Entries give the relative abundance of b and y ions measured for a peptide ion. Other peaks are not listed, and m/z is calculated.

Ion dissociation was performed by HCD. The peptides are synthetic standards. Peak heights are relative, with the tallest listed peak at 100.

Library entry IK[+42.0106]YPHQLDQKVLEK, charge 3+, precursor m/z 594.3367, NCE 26
[147.113,5] (y1)
[276.155,4] (y2)
[284.197,39] (b2)
[341.190,2] (b5++)
[372.734,3] (y6++)
[389.239,4] (y3)
[405.219,10] (b6++)
[447.260,8] (b3)
[461.761,3] (b7++)
[488.308,2] (y4)
[519.274,3] (b8++)
[550.819,5] (y9++)
[616.403,2] (y5)
[619.349,43] (y10++)
[647.351,2] (b10++)
[667.875,55] (y11++)
[681.372,6] (b5)
[696.885,5] (b11++)
[744.461,5] (y6)
[749.407,100] (y12++)
[809.430,2] (b6)
[817.949,5] (b13++)
[834.459,61] (y13++)
[859.488,6] (y7)
[972.572,9] (y8)
[1037.542,3] (b8)
[1100.631,4] (y9)
[1334.743,1] (y11)

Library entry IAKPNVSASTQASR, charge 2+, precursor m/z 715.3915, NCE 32
[175.119,3] (y1)
[185.128,3] (b2)
[313.223,2] (b3)
[559.283,14] (y11++)
[562.294,2] (y5)
[623.331,27] (y12++)
[649.326,6] (y6)
[658.849,4] (y13++)
[720.363,8] (y7)
[807.396,25] (y8)
[906.464,10] (y9)
[1020.507,11] (y10)
[1117.560,100] (y11)
[1245.655,1] (y12)

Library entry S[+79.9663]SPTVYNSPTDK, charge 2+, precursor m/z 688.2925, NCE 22
[147.113,1] (y1)
[262.140,1] (y2)
[352.090,1] (b3)
[453.138,2] (b4)
[460.240,9] (y4)
[547.272,9] (y5)
[552.207,4] (b5)
[561.277,100] (y10++)
[604.793,4] (y11++)
[661.315,12] (y6)
[824.378,65] (y7)
[916.345,1] (b8)
[923.447,10] (y8)
[1024.495,26] (y9)
[1121.547,8] (y10)

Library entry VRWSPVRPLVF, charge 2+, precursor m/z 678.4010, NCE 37
[166.086,19] (y1)
[256.177,38] (b2)
[265.155,18] (y2)
[313.674,13] (b5++)
[363.208,3] (b6++)
[414.261,6] (y7++)
[441.259,49] (b7++)
[442.256,6] (b3)
[475.292,13] (y4)
[489.785,5] (b8++)
[529.288,33] (b4)
[546.327,26] (b9++)
[595.861,21] (b10++)
[626.341,12] (b5)
[628.867,12] (y10++)
[631.393,8] (y5)
[725.409,24] (b6)
[730.461,5] (y6)
[827.514,62] (y7)
[881.510,4] (b7)
[914.546,56] (y8)
[1091.647,1] (b9)
[1100.625,100] (y9)

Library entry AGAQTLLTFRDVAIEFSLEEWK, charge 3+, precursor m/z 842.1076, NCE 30
[129.066,28] (b2)
[147.113,19] (y1)
[200.103,52] (b3)
[328.162,22] (b4)
[333.192,59] (y2)
[429.209,13] (b5)
[462.235,20] (y3)
[542.293,15] (b6)
[587.814,14] (b11++)
[591.277,26] (y4)
[637.349,13] (b12++)
[655.377,9] (b7)
[672.867,8] (b13++)
[704.361,20] (y5)
[729.409,3] (b14++)
[791.393,44] (y6)
[811.415,9] (y13++)
[884.949,23] (y14++)
[935.473,65] (y15++)
[938.462,61] (y7)
[992.015,100] (y16++)
[1048.557,58] (y17++)
[1059.595,2] (b10)
[1067.504,48] (y8)
[1099.081,91] (y18++)
[1163.110,14] (y19++)
[1174.621,10] (b11)
[1180.589,24] (y9)
[1198.628,3] (y20++)
[1227.139,4] (y21++)
[1251.626,26] (y10)
[1273.690,9] (b12)
[1344.727,19] (b13)
[1457.811,2] (b14)
[1465.721,2] (y12)

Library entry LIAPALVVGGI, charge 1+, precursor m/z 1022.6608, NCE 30
[227.175,11] (b2)
[246.145,9] (y3)
[298.213,24] (b3)
[345.213,15] (y4)
[395.265,29] (b4)
[444.282,12] (y5)
[466.302,100] (b5)
[579.386,89] (b6)
[678.455,88] (b7)
[725.456,76] (y8)
[777.523,23] (b8)
[834.545,12] (b9)

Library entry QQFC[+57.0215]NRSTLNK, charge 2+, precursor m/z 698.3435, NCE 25
[147.113,46] (y1)
[257.124,70] (b2)
[261.156,100] (y2)
[374.240,29] (y3)
[475.287,21] (y4)
[570.285,33] (y9++)
[625.291,52] (b10++)
[634.314,36] (y10++)
[718.421,16] (y6)
[832.464,25] (y7)
[834.368,14] (b6)
[921.400,13] (b7)
[992.494,30] (y8)
[1135.531,73] (b9)
[1139.563,96] (y9)
[1249.574,20] (b10)
[1267.621,22] (y10)

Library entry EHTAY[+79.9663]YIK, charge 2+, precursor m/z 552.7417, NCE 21
[147.113,30] (y1)
[260.197,9] (y2)
[267.109,73] (b2)
[368.156,12] (b3)
[439.194,4] (b4)
[488.220,33] (y7++)
[666.290,22] (y4)
[737.327,41] (y5)
[838.375,100] (y6)
[958.371,12] (b7)

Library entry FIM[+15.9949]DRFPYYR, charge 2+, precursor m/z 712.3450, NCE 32
[175.119,65] (y1)
[261.160,18] (b2)
[338.182,6] (y2)
[451.238,100] (y6++)
[508.751,14] (y7++)
[598.298,29] (y4)
[638.811,11] (y9++)
[745.367,28] (y5)
[826.392,7] (b6)
[1249.571,6] (b9)